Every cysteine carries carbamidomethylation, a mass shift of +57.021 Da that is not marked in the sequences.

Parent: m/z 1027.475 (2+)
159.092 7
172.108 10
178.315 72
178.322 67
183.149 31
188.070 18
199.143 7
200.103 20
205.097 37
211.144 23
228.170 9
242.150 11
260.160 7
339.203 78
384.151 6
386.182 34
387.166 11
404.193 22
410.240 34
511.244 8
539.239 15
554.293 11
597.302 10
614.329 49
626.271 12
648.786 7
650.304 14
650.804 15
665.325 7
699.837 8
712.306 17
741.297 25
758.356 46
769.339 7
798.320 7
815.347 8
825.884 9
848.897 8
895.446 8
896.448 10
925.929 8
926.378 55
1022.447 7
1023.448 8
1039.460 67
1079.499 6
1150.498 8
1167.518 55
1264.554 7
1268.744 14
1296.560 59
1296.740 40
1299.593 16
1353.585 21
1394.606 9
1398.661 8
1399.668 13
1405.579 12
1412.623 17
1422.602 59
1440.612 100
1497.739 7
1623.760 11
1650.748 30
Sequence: LCGAHSDGQLQEGSPIQAW, near certain
Mods: only the fixed ones | Monoisotopic mass: 2052.9323 Da | Intensity explained: 65% | Species: Homo sapiens | Measured neutral mass: 2052.935 Da | Order not fixed by the main ion series: L1-H5, Q17-A18
Ion assignments:
159.092 7 immonium W
172.108 10 int. QA-CO
178.315 72 unassigned
178.322 67 unassigned
183.149 31 int. PI-CO
188.070 18 unassigned
199.143 7 unassigned
200.103 20 int. QA
205.097 37 y1
211.144 23 int. PI
228.170 9 unassigned
242.150 11 int. QL
260.160 7 unassigned
339.203 78 int. PIQ
384.151 6 unassigned
386.182 34 y3-H2O
387.166 11 y3-NH3
404.193 22 y3
410.240 34 int. PIQA
511.244 8 a5
539.239 15 b5
554.293 11 unassigned
597.302 10 y5-NH3
614.329 49 y5
626.271 12 b6
648.786 7 b12(2+)
650.304 14 unassigned
650.804 15 unassigned
665.325 7 unassigned
699.837 8 unassigned
712.306 17 unassigned
741.297 25 b7
758.356 46 unassigned
769.339 7 b15(2+)
798.320 7 b8
815.347 8 unassigned
825.884 9 b16(2+)
848.897 8 unassigned
895.446 8 unassigned
896.448 10 unassigned
925.929 8 unassigned
926.378 55 b9
1022.447 7 unassigned
1023.448 8 unassigned
1039.460 67 b10
1079.499 6 unassigned
1150.498 8 b11-NH3
1167.518 55 b11
1264.554 7 unassigned
1268.744 14 unassigned
1296.560 59 b12
1296.740 40 unassigned
1299.593 16 unassigned
1353.585 21 b13
1394.606 9 unassigned
1398.661 8 unassigned
1399.668 13 unassigned
1405.579 12 unassigned
1412.623 17 a14
1422.602 59 b14-H2O
1440.612 100 b14
1497.739 7 unassigned
1623.760 11 unassigned
1650.748 30 b16

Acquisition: Source species: Homo sapiens. Experimental condition: method: Orbitrap Fusion Lumos, chymotrypsin digest, EThcD. Protein cleavage by chymotrypsin. Precursors were fragmented using HCD.